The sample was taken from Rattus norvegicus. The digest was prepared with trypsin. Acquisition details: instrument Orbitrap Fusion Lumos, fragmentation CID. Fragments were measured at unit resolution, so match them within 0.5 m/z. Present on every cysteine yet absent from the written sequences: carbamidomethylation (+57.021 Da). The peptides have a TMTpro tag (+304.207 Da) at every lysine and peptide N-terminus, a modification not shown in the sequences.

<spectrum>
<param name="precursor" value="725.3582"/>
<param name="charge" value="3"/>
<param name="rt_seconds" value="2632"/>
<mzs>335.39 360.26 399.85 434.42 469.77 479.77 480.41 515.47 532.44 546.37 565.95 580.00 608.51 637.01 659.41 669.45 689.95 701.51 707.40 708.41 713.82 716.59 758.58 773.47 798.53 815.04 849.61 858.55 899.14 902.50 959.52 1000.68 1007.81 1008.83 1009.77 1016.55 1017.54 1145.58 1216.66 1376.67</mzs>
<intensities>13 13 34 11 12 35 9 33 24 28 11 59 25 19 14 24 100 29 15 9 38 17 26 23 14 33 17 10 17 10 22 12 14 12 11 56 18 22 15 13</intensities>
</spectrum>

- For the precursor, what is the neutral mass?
  Applying (m/z − 1.00728) × 3 yields 2173.053 Da.

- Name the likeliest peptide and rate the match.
  LNHECAEGGENLSVGQR
Confidence: 0.99
Competing matches: none

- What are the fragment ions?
  360.26 y3, 546.37 y5, 659.41 y6, 773.47 y7, 902.50 y8, 959.52 y9, 480.41 y9++, 1016.55 y10, 1145.58 y11, 1216.66 y12, 1376.67 y13, 532.44 b2, 669.45 b3, 335.39 b3++, 798.53 b4, 399.85 b4++, 479.77 b5++, 515.47 b6++, 580.00 b7++, 608.51 b8++, 637.01 b9++, 701.51 b10++, 758.58 b11++, 815.04 b12++, 858.55 b13++, 1000.68 b16++, 849.61 b13-H2O++, 899.14 b14-H2O++, 1017.54 y10 isotope

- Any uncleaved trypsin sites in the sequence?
  No, none.